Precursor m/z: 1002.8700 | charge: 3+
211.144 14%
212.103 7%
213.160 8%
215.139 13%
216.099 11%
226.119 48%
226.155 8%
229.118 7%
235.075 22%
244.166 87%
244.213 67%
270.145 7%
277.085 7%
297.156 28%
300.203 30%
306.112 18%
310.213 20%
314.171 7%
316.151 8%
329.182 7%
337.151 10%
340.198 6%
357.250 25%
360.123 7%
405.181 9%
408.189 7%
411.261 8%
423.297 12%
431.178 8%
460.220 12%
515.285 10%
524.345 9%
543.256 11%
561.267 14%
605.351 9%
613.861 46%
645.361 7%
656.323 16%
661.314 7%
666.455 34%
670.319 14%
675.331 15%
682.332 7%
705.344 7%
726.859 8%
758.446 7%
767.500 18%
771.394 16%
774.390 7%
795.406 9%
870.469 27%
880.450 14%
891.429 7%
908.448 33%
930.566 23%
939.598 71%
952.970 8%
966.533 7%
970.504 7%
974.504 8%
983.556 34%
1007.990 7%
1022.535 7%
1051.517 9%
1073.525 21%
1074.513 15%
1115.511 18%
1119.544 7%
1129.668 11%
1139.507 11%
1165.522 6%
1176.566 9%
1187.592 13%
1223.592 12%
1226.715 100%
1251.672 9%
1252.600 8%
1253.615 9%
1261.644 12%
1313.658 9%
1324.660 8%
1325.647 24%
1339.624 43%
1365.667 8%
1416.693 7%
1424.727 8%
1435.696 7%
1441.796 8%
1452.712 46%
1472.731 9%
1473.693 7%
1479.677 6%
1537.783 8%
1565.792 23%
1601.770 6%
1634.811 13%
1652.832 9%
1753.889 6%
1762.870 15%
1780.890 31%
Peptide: SIDDLNLHPNGYILSQPQAYTPLVIPK (99%)
PTMs: none
Elemental formula: C138H216N34O41
Calculated mass: 3005.5862 Da
Mass error: +0.6 ppm
Bond coverage: 17 of 26
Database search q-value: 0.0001
Protein's organism: Entamoeba histolytica
Precursor neutral mass: 3005.588 Da
Residues the ladder does not order: S1-D3, L5-L7, P9-N10, Q18-A19, P22-V24, P26-K27
Identified fragments: 244.17 [y2]; 357.25 [y3]; 666.46 [y6]; 767.50 [y7]; 930.57 [y8]; 1129.67 [y10]; 1226.72 [y11]; 613.86 [y11++]; 1441.80 [y13]; 316.15 [b3]; 431.18 [b4]; 771.39 [b7]; 908.45 [b8]; 1119.54 [b10]; 1176.57 [b11]; 1339.62 [b12]; 670.32 [b12++]; 1452.71 [b13]; 726.86 [b13++]; 1565.79 [b14]; 1652.83 [b15]; 1780.89 [b16]; 226.16 [y2-H2O]; 605.35 [y11-NH3++]; 891.43 [b8-NH3]; 661.31 [b12-H2O++]; 1435.70 [b13-NH3]; 774.39 [b14-H2O++]; 1634.81 [b15-H2O]; 1762.87 [b16-H2O]; 880.45 [a8]; 211.14 [int. PL]; 212.10 [int. PN]; 213.16 [int. LV]; 216.10 [int. SQ]; 226.12 [int. QP]; 229.12 [int. ID]; 297.16 [int. PQA]; 310.21 [int. PLV]; 329.18 [int. LSQ]; 411.26 [int. TPLV]; 423.30 [int. PLVI]; 460.22 [int. PQAY]; 561.27 [int. PQAYT]

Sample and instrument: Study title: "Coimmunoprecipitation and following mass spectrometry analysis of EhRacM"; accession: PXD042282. In terms of species, the sample is from Entamoeba histolytica HM-1:IMSS. Sample details: strain: HM-1:IMSS; material: trophozoites; genotype: empty vector (pEhEx-HA mock); treatment: DSP crosslinking; medium: BIS medium; extract: anti-HA co-immunoprecipitation eluate. The digesting enzyme was trypsin. The experiment used Orbitrap Fusion Lumos as its mass spectrometer.